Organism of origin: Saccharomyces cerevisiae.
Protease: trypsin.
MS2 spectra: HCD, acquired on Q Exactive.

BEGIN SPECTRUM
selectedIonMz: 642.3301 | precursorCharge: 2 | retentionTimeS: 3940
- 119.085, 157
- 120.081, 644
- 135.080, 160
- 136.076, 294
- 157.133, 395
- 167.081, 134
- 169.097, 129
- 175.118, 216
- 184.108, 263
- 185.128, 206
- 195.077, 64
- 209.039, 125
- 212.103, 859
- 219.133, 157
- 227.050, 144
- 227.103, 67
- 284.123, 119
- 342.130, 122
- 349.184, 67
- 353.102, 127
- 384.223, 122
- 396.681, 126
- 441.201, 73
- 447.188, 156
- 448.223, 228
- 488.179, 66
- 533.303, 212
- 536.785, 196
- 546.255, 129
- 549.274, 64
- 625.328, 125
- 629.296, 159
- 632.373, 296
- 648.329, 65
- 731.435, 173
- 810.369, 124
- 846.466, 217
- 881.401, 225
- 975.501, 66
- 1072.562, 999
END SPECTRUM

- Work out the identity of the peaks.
  175.118 → y1 +R
349.184 → y3 +SS
533.303 → y5 +AI
632.373 → y6 +V
731.435 → y7 +V
846.466 → y8 +D
975.501 → y9 +E
1072.562 → y10 +P
536.785 → y10(2+)
212.103 → b2 +PN
195.077 → b2-17
184.108 → a2
157.133 → int. AI-28
185.128 → int. AI
227.103 → int. PE
342.130 → int. PED

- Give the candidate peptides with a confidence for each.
    PNPEDVVAISSR: 99%

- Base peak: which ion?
  m/z 1072.562 is identified as y10, representing the last 10 residues (PEDVVAISSR), charge 1+.

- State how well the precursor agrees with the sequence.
  The computed m/z is 642.3331; the error is therefore -4.7 ppm.